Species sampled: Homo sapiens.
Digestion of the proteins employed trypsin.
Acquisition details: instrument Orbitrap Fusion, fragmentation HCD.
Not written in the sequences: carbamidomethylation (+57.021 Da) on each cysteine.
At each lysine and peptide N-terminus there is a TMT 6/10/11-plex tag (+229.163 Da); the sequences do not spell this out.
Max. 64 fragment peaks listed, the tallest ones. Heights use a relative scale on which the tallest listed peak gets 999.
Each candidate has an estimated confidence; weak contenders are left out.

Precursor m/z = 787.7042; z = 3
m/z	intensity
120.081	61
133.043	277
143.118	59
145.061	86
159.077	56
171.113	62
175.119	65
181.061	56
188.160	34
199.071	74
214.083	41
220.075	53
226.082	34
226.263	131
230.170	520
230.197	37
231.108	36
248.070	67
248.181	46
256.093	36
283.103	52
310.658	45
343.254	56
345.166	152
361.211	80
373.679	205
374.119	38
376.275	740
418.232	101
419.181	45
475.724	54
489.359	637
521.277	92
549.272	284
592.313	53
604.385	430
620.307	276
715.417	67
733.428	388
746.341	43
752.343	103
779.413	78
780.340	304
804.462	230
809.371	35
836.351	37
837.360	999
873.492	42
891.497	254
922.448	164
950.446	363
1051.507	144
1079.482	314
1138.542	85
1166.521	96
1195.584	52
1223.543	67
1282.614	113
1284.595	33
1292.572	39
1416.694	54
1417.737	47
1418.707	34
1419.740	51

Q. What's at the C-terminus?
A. Lysine, i.e. K.

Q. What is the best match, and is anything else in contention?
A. MGMACGLESGSCSAEDLK
Certainty: 0.99

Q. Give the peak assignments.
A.
133.043 → immonium C(cam)
143.118 → int. GL-CO
145.061 → int. SG
159.077 → int. SA
171.113 → int. GL
220.075 → int. SC-CO
230.170 → intact tag
248.070 → int. SC
361.211 → b_1
376.275 → y_1
418.232 → b_2
489.359 → y_2
521.277 → a_3
549.272 → b_3
592.313 → a_4
604.385 → y_3
620.307 → b_4
715.417 → y_4-H2O
733.428 → y_4
752.343 → a_5
780.340 → b_5
804.462 → y_5
809.371 → a_6
837.360 → b_6
873.492 → y_6-H2O
891.497 → y_6
922.448 → a_7
950.446 → b_7
1079.482 → b_8
1166.521 → b_9
1195.584 → y_9
1223.543 → b_10
1282.614 → y_10
1292.572 → b_11-H2O